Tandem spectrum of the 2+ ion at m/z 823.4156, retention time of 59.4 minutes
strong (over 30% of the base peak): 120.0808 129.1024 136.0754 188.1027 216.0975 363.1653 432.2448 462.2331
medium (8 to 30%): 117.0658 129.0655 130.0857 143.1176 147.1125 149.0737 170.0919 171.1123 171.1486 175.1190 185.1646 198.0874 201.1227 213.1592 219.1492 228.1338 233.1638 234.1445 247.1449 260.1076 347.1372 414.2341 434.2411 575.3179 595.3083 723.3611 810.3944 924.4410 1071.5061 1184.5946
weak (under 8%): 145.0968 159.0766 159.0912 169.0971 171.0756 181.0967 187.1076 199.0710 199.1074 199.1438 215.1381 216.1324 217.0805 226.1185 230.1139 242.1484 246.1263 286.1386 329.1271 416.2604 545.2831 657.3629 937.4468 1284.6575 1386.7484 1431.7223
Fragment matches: b2 (216.0975), imm F (120.0808), y4 (432.2448), b3 (363.1653), imm Y (136.0754), a2 (188.1027), y1-H2O (129.1024), b4 (462.2331), y2 (234.1445), b2-H2O (198.0874), y1 (147.1125), y10 (1071.5061), int. VL-CO (185.1646), int. FV-CO (219.1492), y5 (595.3083), a1 (117.0658), y11 (1184.5946), y9 (924.4410), int. FV (247.1449), y4-H2O (414.2341), y8 (810.3944), y1-NH3 (130.0857), y7 (723.3611), int. PT-CO (171.1123), b5 (575.3179), int. VL (213.1592), int. GA (129.0655), a4 (434.2411), y2-H2O (216.1324), int. PTS (286.1386), int. PT (199.1074), int. PT-H2O (181.0967)
Rank 1: (cam)-SAFVLFNSGAYPTSK
Confidence: leaning, 75%
Precursor neutral mass: 1644.817 Da

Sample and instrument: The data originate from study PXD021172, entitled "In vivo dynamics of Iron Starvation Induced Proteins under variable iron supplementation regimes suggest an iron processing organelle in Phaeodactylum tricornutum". The sample was taken from Phaeodactylum tricornutum. Experimental condition: material: cells. The digest was prepared with trypsin. Instrument used: Q Exactive Plus.